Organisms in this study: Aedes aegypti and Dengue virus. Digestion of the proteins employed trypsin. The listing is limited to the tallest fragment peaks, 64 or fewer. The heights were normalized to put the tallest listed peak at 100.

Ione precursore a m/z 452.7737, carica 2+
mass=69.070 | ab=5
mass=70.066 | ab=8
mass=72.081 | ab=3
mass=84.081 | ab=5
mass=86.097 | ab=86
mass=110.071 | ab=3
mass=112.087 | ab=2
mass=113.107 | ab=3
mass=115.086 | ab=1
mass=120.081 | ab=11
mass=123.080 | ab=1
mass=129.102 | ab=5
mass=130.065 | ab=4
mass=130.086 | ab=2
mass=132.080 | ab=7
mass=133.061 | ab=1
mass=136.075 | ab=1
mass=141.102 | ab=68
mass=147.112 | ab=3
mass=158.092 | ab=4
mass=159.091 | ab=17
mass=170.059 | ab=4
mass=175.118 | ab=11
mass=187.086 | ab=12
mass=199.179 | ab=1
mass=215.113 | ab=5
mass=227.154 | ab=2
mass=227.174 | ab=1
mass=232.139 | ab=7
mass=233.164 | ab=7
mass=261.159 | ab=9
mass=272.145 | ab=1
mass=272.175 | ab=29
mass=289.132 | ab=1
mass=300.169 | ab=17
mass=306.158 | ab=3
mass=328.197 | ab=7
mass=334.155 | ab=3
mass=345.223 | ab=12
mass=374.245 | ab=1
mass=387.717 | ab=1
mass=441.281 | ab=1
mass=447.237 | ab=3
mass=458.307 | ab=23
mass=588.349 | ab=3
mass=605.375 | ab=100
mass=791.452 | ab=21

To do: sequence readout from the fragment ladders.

Precursor m/z 452.7737 at 2+ works out to 903.533 Da neutral mass.

y-ion series, C-terminus onward, starting at 19.018 (water plus a proton):
y1 175.118: +156.100 = R
y2 232.139: +57.021 = G
y3 345.223: +113.084 = L/I
y4 458.307: +113.084 = L/I
y5 605.375: +147.068 = F
y6 791.452: +186.077 = W
Mass difference, last y ion to MH+: 113.09 = L/I

b series, N-terminal end first, starting from the mass of a proton (1.007):
b2 300.169: +299.162 = perhaps L/I + W (order unknown)
b3 447.237: +147.068 = F

This spectrum was matched to IWFLLGR, which has a computed mass of 903.533 Da. The mass differences alone cannot distinguish L from I.

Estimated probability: 99%
Marked peaks: 86.097 [imm(L/I)] | 112.087 [imm(R-NH3)] | 120.081 [imm(F)] | 158.092 [y1-NH3] | 159.091 [imm(W)] | 175.118 [y1] | 199.179 [LL-CO internal] | 215.113 [y2-NH3] | 227.174 [LL internal] | 232.139 [y2] | 233.164 [FL-CO internal] | 261.159 [FL internal] | 272.175 [a2] | 300.169 [b2] | 306.158 [WF-CO internal] | 328.197 [y3-NH3] | 334.155 [WF internal] | 345.223 [y3] | 374.245 [FLL internal] | 387.717 [y6-NH3++] | 441.281 [y4-NH3] | 447.237 [b3] | 458.307 [y4] | 588.349 [y5-NH3] | 605.375 [y5] | 791.452 [y6]